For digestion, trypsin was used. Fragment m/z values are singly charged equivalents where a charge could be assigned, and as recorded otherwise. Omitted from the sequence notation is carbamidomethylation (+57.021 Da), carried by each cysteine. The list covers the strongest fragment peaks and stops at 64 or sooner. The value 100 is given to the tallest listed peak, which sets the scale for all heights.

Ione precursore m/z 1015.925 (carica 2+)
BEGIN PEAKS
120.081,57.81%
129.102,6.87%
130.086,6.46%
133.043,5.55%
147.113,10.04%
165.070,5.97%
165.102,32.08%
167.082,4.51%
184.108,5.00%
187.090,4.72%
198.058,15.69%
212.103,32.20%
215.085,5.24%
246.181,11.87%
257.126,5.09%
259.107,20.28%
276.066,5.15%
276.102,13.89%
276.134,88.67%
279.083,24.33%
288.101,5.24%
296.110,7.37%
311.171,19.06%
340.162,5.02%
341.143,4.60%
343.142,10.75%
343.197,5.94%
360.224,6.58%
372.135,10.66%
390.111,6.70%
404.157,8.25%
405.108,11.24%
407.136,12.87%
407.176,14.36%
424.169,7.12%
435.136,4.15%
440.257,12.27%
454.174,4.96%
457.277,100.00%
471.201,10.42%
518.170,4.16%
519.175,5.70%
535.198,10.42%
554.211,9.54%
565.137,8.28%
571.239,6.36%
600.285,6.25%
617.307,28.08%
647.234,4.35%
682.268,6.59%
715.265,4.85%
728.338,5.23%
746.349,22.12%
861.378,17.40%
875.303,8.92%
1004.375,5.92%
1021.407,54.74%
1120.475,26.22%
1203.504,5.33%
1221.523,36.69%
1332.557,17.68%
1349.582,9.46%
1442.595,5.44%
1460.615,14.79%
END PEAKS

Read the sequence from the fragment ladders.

Neutral mass 2029.835 Da (precursor m/z 1015.925, 2+).

y series read C-terminus first; origin at water plus a proton (19.018):
y1 147.113: +128.095 = K
y2 246.181: +99.068 = V
y3 360.224: +114.043 = N
y4 457.277: +97.053 = P
y5 617.307: +160.030 = C(+57.02)
y6 746.349: +129.042 = E
y7 861.378: +115.029 = D
y8 1021.407: +160.029 = C(+57.02)
y9 1120.475: +99.068 = V
y10 1221.523: +101.048 = T
y11 1349.582: +128.059 = Q
Final y -> MH+: 681.26 = a gap of unknown composition

b ladder, starting at 1.007 for a proton, read from the N-terminus:
b2 276.134: +275.127 = a gap that may be F + Q, or K + M(+15.99) (this step gives no order)
b3 407.176: +131.042 = M
b4 554.211: +147.035 = M(+15.99)
b5 682.268: +128.057 = Q

Sequence with mass gaps: {275.127}MM[Oxidation]QQTVCDECPNVK.

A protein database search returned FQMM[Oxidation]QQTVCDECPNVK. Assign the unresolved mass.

FQ accounts for the 275.127 gap (calc. 275.127).
Total: 2029.837 Da calculated, 2029.835 Da from the precursor.

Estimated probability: 0.98
Ion assignments: 120.08 is immonium F, 129.10 is y1-H2O, 130.09 is y1-NH3, 133.04 is immonium C(cam), 147.11 is y1, 184.11 is internal-PN-CO, 212.10 is internal-PN, 246.18 is y2, 257.13 is internal-QQ, 259.11 is b2-NH3, 276.07 is internal-CD, 276.10 is internal-M[Oxidation]Q, 276.13 is b2, 279.08 is internal-MM[Oxidation], 311.17 is internal-PNV, 343.20 is y3-NH3, 360.22 is y3, 372.14 is internal-CPN, 404.16 is internal-M[Oxidation]QQ, 405.11 is internal-CDE, 407.18 is b3, 457.28 is y4, 471.20 is internal-CPNV, 535.20 is internal-QMM[Oxidation]Q, 554.21 is b4, 565.14 is internal-CDEC, 600.29 is y5-NH3, 617.31 is y5, 682.27 is b5, 728.34 is y6-H2O, 746.35 is y6, 861.38 is y7, 1004.38 is y8-NH3, 1021.41 is y8, 1120.48 is y9, 1203.50 is y10-H2O, 1221.52 is y10, 1332.56 is y11-NH3, 1349.58 is y11, 1460.62 is y12-NH3